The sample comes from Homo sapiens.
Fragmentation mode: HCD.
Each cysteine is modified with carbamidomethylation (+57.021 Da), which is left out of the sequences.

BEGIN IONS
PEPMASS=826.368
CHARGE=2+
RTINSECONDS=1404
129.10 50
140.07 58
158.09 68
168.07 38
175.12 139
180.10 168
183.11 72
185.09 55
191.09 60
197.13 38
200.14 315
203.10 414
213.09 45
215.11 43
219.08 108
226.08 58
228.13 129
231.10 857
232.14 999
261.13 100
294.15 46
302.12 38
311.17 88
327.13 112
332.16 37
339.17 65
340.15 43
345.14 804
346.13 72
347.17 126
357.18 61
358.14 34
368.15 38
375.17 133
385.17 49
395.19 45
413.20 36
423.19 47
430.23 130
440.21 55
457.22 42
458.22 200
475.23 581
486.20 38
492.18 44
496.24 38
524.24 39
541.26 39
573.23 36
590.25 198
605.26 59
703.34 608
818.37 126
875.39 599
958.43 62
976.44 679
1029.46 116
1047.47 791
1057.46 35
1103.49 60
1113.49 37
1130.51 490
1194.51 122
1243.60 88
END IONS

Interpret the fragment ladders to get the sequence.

Converting the precursor at m/z 826.368 (2+) to neutral mass gives 1650.721 Da.

y ladder, read from the C-terminal end, beginning with water plus a proton (19.018):
y1 175.12: +156.10 = R
y2 232.14: +57.02 = G
y3 347.17: +115.03 = D
y4 475.23: +128.06 = Q
y5 590.25: +115.02 = D
y6 703.34: +113.09 = L/I
y7 818.37: +115.03 = D
y8 875.39: +57.02 = G
y9 976.44: +101.05 = T
y10 1047.47: +71.03 = A
y11 1194.51: +147.04 = M(+15.99)
The whole peptide (MH+) lies 457.22 above the last y ion, matching a gap that this step does not resolve

b series, read from the N-terminus, beginning at a proton (1.007):
b2 231.10: +230.09 = a gap, perhaps E + T, or M + V
b3 345.14: +114.04 = N
b4 458.22: +113.08 = L/I
b5 605.26: +147.04 = M(+15.99)

Partial sequence: [gap 230.09]NLM[Oxidation]ATGDLDQDGR. Any L could be I.

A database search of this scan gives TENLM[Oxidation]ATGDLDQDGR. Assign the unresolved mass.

230.09 Da is TE, whose residues add up to 230.090.
Whole peptide: calculated 1650.716 Da, measured 1650.721.

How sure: 0.99
Interpreted peaks:
mz,ion
175.12,y1
232.14,y2
347.17,y3
475.23,y4
590.25,y5
703.34,y6
818.37,y7
875.39,y8
976.44,y9
1047.47,y10
524.24,y10 2+
1194.51,y11
231.10,b2
345.14,b3
458.22,b4
605.26,b5
158.09,y1-NH3
215.11,y2-NH3
457.22,y4-H2O
573.23,y5-NH3
958.43,y9-H2O
1029.46,y10-H2O
1130.51,y11-CH4SO
1243.60,y12-CH4SO
213.09,b2-H2O
327.13,b3-H2O
440.21,b4-H2O
541.26,b5-CH4SO
203.10,a2
430.23,a4
191.09,internal M[Oxidation]A-CO
200.14,internal NL-CO
219.08,internal M[Oxidation]A
228.13,internal NL
261.13,internal LM[Oxidation]
332.16,internal LM[Oxidation]A
339.17,internal ENL-H2O
357.18,internal ENL
375.17,internal NLM[Oxidation]